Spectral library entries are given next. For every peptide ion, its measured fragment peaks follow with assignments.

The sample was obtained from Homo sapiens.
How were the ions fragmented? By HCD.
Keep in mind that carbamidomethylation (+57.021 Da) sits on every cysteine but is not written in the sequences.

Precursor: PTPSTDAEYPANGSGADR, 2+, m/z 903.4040
157.0980 (0.02) <internal PS-CO>
167.0827 (0.02) <internal PS-H2O>
171.1134 (0.10) <a2>
173.7405 (0.01)
175.1201 (0.08) <y1>
185.0930 (0.03) <internal PS>
199.1086 (0.15) <b2>
268.1297 (0.06) <internal TPS-H2O>
286.1409 (0.02) <internal TPS>
383.1568 (0.02)
399.1512 (0.01)
401.1685 (0.22) <internal PSTD>
418.2029 (0.03) <y4>
423.2674 (0.02)
466.2315 (0.02) <b5-H2O>
472.2080 (0.02) <internal PSTDA>
493.1843 (0.02)
502.2145 (0.02)
504.4944 (0.02)
505.2400 (0.02) <y5>
555.2468 (0.02)
562.2601 (0.08) <y6>
573.2565 (0.02)
583.2385 (0.03)
597.5228 (0.02)
599.2701 (0.06) <b6>
601.2491 (0.13) <internal PSTDAE>
670.3002 (0.03) <b7>
676.3046 (0.03) <y7>
715.2758 (0.02)
728.2850 (0.05)
736.3072 (0.03)
737.3239 (0.02)
746.3088 (0.03)
747.3265 (0.06)
764.3118 (0.16)
786.3436 (0.03)
786.8388 (0.06)
795.3522 (0.03) <y16-H2O^2>
795.8472 (0.08) <y16-NH3^2>
799.3479 (0.03) <b8>
804.3527 (0.60) <y16^2>
844.3939 (1.00) <y9>
854.8715 (0.03) <y17^2>
855.3843 (0.07)
894.4050 (0.02) <precursor-H2O^2>
894.9037 (0.07) <precursor-NH3^2>
962.4218 (0.09) <b9>
1007.4542 (0.39) <y10>
1136.5033 (0.17) <y11>
1207.5345 (0.19) <y12>
1322.5649 (0.08) <y13>
1423.6165 (0.08) <y14>
1510.6373 (0.03) <y15>
1511.6406 (0.03) <y15 M+1>
1607.6859 (0.13) <y16>
Match probability: 0.99